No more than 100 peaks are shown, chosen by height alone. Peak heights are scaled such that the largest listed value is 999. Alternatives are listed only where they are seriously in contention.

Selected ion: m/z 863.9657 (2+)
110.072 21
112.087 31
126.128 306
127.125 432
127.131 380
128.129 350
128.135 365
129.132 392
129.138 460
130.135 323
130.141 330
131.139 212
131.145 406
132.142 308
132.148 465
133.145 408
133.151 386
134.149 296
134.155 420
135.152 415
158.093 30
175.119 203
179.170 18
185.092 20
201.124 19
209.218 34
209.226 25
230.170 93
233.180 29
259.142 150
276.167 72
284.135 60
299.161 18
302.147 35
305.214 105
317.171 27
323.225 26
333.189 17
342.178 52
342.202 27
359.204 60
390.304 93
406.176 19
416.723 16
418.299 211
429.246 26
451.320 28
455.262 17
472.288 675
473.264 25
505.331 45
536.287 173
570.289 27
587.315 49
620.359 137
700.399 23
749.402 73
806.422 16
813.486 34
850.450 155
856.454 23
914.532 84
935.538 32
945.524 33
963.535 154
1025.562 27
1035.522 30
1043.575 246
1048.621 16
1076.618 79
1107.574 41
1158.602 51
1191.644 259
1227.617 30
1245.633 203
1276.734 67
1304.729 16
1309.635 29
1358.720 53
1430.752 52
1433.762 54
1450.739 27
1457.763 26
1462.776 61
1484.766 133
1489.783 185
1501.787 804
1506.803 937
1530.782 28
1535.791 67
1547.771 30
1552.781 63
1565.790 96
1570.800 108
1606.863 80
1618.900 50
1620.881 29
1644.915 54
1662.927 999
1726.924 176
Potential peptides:
1. [TMTpro]-LSDETLIDIM[Oxidation]TR (firm)
Chemical formula: C67[13C]7H128N16[15N]2O26S | Monoisotopic mass: 1725.9143 Da | Backbone bonds with an ion: 11 of 11 | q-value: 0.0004 | Source protein: Hexokinase-1 (HK1, P19367)
Assignments: y1 (175.12), y2 (276.17), y4 (536.29), y9 (1107.57), y11 (1309.64), b1 (418.30), b2 (505.33), b3 (620.36), b4 (749.40), b5 (850.45), b6 (963.54), b7 (1076.62), b8 (1191.64), b9 (1304.73), y1-NH3 (158.09), y2-NH3 (259.14), y3-CH4SO (359.20), y3-NH3 (406.18), y4-CH4SO (472.29), y5-CH4SO (587.32), y6-CH4SO (700.40), y7-CH4SO (813.49), y8-CH4SO (914.53), y9-CH4SO (1043.58), y10-CH4SO (1158.60), y11-CH4SO (1245.63), b6-H2O (945.52), b10-H2O (1433.76), a1 (390.30), a6 (935.54), a7 (1048.62), a9 (1276.73), prec (1726.92), internal LID (342.20), R-NH3 immonium (112.09), cleaved tag (305.21), tag reporter (126.13), tag reporter (127.13), tag reporter (127.13), tag reporter (128.13), tag reporter (128.14), tag reporter (129.13), tag reporter (129.14), tag reporter (130.14), tag reporter (130.14), tag reporter (131.14), tag reporter (131.15), tag reporter (132.14), tag reporter (132.15), tag reporter (133.15), tag reporter (133.15), tag reporter (134.15), tag reporter (134.16), tag reporter (135.15)

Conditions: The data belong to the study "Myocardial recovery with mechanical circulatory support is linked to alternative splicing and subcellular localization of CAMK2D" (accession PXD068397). The sample was obtained from Homo sapiens. The protease used was trypsin. The measurements were made on Q Exactive HF-X. Charge deconvolution was applied to those fragments whose charge was readable.